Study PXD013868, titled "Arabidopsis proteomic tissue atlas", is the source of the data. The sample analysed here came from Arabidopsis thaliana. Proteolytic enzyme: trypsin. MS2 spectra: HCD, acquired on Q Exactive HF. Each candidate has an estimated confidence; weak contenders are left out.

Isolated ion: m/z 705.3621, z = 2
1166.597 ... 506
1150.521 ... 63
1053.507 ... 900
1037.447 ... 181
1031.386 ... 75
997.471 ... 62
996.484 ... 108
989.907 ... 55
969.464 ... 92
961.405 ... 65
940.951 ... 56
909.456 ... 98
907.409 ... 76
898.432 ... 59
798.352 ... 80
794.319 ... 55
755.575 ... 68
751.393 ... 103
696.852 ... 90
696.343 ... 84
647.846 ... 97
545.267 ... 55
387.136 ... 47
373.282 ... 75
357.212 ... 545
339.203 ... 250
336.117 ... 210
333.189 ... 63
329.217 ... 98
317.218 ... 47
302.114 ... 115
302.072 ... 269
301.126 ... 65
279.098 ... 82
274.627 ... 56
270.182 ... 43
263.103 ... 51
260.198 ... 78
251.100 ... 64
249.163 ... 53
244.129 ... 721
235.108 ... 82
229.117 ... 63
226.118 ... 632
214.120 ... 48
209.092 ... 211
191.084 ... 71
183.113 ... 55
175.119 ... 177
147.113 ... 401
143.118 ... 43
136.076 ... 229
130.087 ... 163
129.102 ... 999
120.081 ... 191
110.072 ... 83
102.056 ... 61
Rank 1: DKIGSYEEDLIK
Match probability: 99%
Modified residues: none
Formula: C62H100N14O23
Calculated mass: 1408.7086 Da
Share of listed intensity explained: 67%
Precursor neutral mass: 1408.710 Da
Order taken from the database: Y6-D9
Annotated peaks:
147.113: y1
260.198: y2
373.282: y3
909.456: y7
996.484: y8
1053.507: y9
1166.597: y10
647.846: y11 2+
244.129: b2
357.212: b3
1037.447: b9
1150.521: b10
129.102: y1-H2O
130.087: y1-NH3
226.118: b2-H2O
339.203: b3-H2O
329.217: a3
696.852: precursor-NH3 2+
229.117: int. DL
102.056: imm E
136.076: imm Y